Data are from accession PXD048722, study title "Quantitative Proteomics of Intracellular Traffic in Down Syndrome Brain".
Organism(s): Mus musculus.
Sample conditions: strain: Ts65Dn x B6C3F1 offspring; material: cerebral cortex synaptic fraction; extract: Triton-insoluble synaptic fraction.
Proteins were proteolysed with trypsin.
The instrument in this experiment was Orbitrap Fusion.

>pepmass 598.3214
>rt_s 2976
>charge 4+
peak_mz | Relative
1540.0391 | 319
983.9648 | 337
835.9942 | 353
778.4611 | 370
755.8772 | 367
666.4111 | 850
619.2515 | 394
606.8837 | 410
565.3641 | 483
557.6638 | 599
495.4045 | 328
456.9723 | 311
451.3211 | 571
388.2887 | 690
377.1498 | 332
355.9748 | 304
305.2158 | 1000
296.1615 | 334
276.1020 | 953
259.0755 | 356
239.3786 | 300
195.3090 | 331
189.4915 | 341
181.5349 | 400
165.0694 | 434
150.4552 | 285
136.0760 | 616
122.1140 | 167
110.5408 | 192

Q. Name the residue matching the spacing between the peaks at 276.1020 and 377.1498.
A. They sit 101.0478 apart, and that matches threonine (T) (residue mass 101.0477).

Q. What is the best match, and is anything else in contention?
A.
  M[Oxidation]QTNQTPPTYNK[TMTpro]TNK[TMTpro] 99%

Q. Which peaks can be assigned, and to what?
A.
imm(Y): 136.08
b2-17: 259.08
b2: 276.10
int(TPP): 296.16
intact tag: 305.22
b3: 377.15
y1: 451.32
y9^3: 557.66
y2: 565.36
y5^2: 606.88
b5: 619.25
y3: 666.41
y8-18^2: 778.46
y9^2: 835.99

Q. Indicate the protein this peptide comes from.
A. V-type proton ATPase 116 kDa subunit a 1 (Atp6v0a1, Q9Z1G4), residues 362 to 376.

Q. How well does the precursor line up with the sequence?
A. By calculation the m/z is 598.3212, which means an error of +0.3 ppm.